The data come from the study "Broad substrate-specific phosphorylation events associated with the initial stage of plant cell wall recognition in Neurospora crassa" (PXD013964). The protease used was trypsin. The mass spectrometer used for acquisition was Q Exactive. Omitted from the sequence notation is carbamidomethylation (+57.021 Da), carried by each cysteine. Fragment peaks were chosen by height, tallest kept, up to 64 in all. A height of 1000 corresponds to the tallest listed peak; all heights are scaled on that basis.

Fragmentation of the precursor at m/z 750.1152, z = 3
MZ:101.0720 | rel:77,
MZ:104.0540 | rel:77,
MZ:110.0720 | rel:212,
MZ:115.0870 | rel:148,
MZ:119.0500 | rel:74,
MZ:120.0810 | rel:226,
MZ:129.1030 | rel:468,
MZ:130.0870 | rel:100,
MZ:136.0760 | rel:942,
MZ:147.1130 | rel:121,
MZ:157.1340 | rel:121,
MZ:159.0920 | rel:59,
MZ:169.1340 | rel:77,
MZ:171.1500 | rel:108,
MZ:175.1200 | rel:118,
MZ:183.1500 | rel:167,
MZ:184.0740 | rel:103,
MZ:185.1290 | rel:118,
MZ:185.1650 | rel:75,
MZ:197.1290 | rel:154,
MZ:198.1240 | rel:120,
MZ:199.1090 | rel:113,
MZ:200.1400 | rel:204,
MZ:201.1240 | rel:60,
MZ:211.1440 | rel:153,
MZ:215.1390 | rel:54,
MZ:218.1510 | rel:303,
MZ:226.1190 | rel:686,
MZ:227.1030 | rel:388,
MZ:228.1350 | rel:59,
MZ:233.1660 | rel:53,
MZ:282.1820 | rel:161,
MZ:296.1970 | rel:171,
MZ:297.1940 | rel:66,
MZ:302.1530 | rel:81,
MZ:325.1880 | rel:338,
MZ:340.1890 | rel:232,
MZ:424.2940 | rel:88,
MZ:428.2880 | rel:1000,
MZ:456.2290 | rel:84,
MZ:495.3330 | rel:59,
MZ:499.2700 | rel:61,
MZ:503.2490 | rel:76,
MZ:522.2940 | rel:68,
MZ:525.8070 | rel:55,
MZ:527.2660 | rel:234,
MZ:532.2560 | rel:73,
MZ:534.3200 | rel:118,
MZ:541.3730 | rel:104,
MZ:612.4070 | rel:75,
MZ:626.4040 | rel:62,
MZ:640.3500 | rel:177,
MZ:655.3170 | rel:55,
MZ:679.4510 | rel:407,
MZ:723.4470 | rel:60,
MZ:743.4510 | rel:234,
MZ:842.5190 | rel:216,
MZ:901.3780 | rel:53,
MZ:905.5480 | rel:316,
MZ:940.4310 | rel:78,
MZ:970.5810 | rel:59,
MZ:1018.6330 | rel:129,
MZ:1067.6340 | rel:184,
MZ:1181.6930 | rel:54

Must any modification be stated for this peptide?
No, none to report.

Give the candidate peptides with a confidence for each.
ALAKPVVPEIYPQVMAIPIAK - probable

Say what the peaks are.
428.2880 y4, 136.0760 Imm-Y, 226.1190 internal PQ, 129.1030 y1-18, 679.4510 b7, 227.1030 internal PE, 325.1880 internal PQV, 905.5480 b9, 218.1510 y2, 527.2660 internal PQVMA, 743.4510 y7, 340.1890 internal PEI, 842.5190 y8, 200.1400 y2-18, 1067.6340 y10, 640.3500 internal PQVMAI, 296.1970 internal PVV, 183.1500 internal IP-28, 282.1820 b6-17^2+, 197.1290 internal PV, 211.1440 internal IP, 1018.6330 b10, 157.1340 a2, 147.1130 y1, 198.1240 internal PQ-28, 185.1290 b2, 534.3200 y10^2+, 199.1090 internal PE-28, 541.3730 y5, 130.0870 y1-17, 424.2940 internal KPVV, 456.2290 internal PQVM, 302.1530 internal VMA, 169.1340 internal PV-28, 104.0540 Imm-M, 101.0720 Imm-Q, 503.2490 internal PEIY, 612.4070 y6, 522.2940 internal PVVPE, 297.1940 internal AKP, 201.1240 y2-17, 228.1350 internal QV, 970.5810 y9, 525.8070 y10-17^2+, 1181.6930 b11

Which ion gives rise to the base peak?
The signal at m/z 428.2880 is annotated y4: the last 4 residues (PIAK), charge 1+.

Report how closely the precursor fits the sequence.
The mass error is +7.7 ppm, as the calculated m/z is 750.1094.